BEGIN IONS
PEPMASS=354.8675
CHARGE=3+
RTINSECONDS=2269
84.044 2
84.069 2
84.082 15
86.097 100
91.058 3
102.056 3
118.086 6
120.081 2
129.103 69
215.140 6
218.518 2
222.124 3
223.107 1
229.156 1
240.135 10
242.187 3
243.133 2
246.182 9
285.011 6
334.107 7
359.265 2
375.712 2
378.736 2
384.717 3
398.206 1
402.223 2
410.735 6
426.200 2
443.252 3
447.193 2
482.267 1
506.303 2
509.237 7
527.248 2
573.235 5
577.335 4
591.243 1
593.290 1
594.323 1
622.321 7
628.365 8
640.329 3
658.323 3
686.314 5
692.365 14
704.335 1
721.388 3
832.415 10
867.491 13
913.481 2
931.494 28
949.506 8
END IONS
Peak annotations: immonium E-H2O = 84.044 | immonium K-NH3 = 84.082 | immonium L/I = 86.097 | immonium E = 102.056 | y1 = 118.086 | a2 = 215.140 | y2-NH3 = 229.156 | internal IK = 242.187 | b2 = 243.133 | y2 = 246.182 | internal DAM[+15.9949] = 334.107 | y3 = 359.265 | y7-CH4SO++ = 378.736 | y7-NH3++ = 402.223 | y7++ = 410.735 | internal DAM[+15.9949]I = 447.193 | y4 = 506.303 | y5 = 577.335 | y6-CH4SO = 628.365 | b6-CH4SO = 640.329 | b6-H2O = 686.314 | y6 = 692.365 | b6 = 704.335 | y8-H2O = 931.494 | y8 = 949.506
Call: IEKDAM[+15.9949]IKV
Confidence: high
PTMs: oxidation on M6; Molecular formula: C46H83N11O15S; Explained intensity: 59%; Measured neutral mass: 1061.581 Da

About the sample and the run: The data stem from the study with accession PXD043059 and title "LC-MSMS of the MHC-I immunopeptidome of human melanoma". The sample was obtained from Homo sapiens. No protease was added before measurement. The spectra were recorded on orbitrap.